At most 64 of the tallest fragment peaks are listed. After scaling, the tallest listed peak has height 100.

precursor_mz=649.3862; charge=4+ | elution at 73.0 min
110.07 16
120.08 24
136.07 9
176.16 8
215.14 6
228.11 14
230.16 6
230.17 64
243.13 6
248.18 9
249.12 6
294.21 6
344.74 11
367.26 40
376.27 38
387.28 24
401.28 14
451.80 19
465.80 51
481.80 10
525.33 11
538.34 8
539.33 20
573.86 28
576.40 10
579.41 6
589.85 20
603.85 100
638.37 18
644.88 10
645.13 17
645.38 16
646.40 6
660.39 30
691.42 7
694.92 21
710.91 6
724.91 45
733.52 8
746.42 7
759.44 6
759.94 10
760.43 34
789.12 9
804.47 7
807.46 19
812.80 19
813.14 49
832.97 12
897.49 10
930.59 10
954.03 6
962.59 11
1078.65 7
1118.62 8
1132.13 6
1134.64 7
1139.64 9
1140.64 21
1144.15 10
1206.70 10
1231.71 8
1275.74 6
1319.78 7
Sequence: [+229.1629]-K[+229.1629]TLEFELEALNDK[+229.1629]K[+229.1629]
Est. probability: 99%
Not ruled out: none
Monoisotopic mass: 2593.5502 Da | Explained intensity: 66% | Bonds covered: 12 of 13 | Source protein: Intersectin-1 (Itsn1, Q9Z0R4) | Position in protein: 475-488 | Species: Mus musculus | Observed mass: 2593.516 Da
Peaks accounted for:
376.27,y1+
733.52,y2+
367.26,y2++
962.59,y4+
481.80,y4++
538.34,y5++
573.86,y6++
638.37,y7++
694.92,y8++
759.44,y9++
832.97,y10++
897.49,y11++
954.03,y12++
294.21,b1++
344.74,b2++
401.28,b3++
930.59,b4+
465.80,b4++
539.33,b5++
1206.70,b6+
603.85,b6++
1319.78,b7+
660.39,b7++
724.91,b8++
760.43,b9++
644.88,precursor-H2O++++
645.13,precursor-NH3++++
215.14,TL internal
243.13,LE internal
120.08,imm. F
230.17,cleaved tag
645.38,precursor-NH3++++ iso1
759.94,y9++ iso1

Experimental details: The sample was sourced from Mus musculus. Peptides were generated by digestion with trypsin. Instrument: Orbitrap Exploris 240; fragmentation: HCD.